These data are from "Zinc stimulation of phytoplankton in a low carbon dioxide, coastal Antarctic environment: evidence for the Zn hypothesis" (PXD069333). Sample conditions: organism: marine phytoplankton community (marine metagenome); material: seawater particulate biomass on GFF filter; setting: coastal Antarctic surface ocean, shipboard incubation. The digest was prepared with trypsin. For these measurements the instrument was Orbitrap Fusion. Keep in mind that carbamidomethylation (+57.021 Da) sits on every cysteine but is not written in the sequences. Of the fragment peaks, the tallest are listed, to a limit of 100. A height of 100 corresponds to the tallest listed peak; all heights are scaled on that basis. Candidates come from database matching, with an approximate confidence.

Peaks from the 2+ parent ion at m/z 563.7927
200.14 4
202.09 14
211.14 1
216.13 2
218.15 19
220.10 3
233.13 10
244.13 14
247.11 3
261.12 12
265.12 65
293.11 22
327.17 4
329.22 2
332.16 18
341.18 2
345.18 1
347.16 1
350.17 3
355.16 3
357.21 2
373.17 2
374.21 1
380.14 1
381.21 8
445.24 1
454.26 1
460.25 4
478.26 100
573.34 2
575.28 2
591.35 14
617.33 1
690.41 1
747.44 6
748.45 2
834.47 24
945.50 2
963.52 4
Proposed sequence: YESGVIPYAK
Reliability: 99%
Modifications: none; Calculated mass: 1125.5706 Da; Precursor mass error: +0.2 ppm; Share of listed intensity explained: 88%; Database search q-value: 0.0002
Marked peaks:
m/z 218.15: y2+ +AK
m/z 381.21: y3+ +Y
m/z 478.26: y4+ +P
m/z 591.35: y5+ +I
m/z 690.41: y6+ +V
m/z 747.44: y7+ +G
m/z 834.47: y8+ +S
m/z 963.52: y9+ +E
m/z 293.11: b2+ +YE
m/z 380.14: b3+ +S
m/z 200.14: y2-H2O+
m/z 460.25: y4-H2O+
m/z 945.50: y9-H2O+
m/z 265.12: a2+
m/z 211.14: internal IP
m/z 233.13: internal PY-CO
m/z 244.13: internal SGV
m/z 261.12: internal PY
m/z 332.16: internal PYA
m/z 357.21: internal SGVI
m/z 373.17: internal ESGV
m/z 374.21: internal IPY
m/z 445.24: internal IPYA